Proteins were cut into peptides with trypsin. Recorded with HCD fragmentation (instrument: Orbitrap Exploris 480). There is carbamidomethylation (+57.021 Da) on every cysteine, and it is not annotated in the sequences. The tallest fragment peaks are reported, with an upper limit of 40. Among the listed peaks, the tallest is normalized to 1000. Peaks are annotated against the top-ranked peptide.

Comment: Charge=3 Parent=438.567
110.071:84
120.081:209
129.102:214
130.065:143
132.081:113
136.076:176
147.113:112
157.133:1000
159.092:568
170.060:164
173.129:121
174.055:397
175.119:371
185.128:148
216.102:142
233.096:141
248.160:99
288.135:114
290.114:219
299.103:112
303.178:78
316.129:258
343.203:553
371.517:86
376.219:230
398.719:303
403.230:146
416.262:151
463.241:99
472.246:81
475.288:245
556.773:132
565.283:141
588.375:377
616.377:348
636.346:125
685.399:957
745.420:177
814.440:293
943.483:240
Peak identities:
| m/z | ion |
|---|---|
| 157.133 | a2 |
| 685.399 | y6 |
| 159.092 | W immonium |
| 343.203 | y6 2+ |
| 175.119 | y1 |
| 398.719 | y7-H2O 2+ |
| 814.440 | y7 |
| 316.129 | WE internal |
| 943.483 | y8 |
| 185.128 | b2 |
| 403.230 | y3 |
| 565.283 | y9 2+ |
| 556.773 | y9-NH3 2+ |
| 288.135 | WE-CO internal |
| 463.241 | y8-H2O 2+ |
| 472.246 | y8 2+ |
Leading candidate: ALWEEPGKVER
How sure: very high
Next best: none found
Modifications: none | Elemental formula: C59H92N16O18 | Calculated monoisotopic mass: 1312.6776 Da | Bonds covered: 6 of 10 | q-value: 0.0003 | Precursor neutral mass: 1312.679 Da | Residues the ladder does not order: A1-L2, P6-K8, V9-E10